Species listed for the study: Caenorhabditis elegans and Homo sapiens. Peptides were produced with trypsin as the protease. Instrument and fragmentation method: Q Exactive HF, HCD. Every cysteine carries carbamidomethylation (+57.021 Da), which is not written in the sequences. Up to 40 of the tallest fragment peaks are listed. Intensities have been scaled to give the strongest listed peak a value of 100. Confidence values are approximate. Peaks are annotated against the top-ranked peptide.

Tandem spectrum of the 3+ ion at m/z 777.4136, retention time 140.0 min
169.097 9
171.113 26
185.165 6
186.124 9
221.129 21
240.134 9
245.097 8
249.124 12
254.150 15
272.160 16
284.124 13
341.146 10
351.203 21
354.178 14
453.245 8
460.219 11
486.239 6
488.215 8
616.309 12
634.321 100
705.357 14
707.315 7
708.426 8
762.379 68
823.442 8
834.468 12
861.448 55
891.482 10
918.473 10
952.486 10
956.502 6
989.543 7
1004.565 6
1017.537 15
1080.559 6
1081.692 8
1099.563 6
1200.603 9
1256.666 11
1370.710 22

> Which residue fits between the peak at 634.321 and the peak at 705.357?
A gap of 71.036 fits alanine (A), residue mass 71.037.

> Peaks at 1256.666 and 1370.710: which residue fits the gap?
Observed 114.044, residue mass 114.043, matched to asparagine (N).

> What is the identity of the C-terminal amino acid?
K = lysine.

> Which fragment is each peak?
y3 at 351.203, y6 at 634.321, y7 at 705.357, y9 at 861.448, y17^2 at 834.468, y19^2 at 956.502, y21^2 at 1080.559, b2 at 171.113, b3 at 272.160, b8 at 918.473, b9 at 1017.537, b12 at 1256.666, b13 at 1370.710, y6-18 at 616.309, b3-18 at 254.150, a9 at 989.543, internal-PA at 169.097, internal-TF-28 at 221.129, internal-PAA at 240.134, internal-TF at 249.124, internal-PGE at 284.124, internal-PGEG at 341.146, internal-PAAN at 354.178, internal-PAANV at 453.245, internal-PGEGF at 488.215

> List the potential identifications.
{"GITFEDVRVPAANVVGAPGEGFK": "99%"}

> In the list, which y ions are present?
y3, y6, y7, y9, y17, y19 and y21.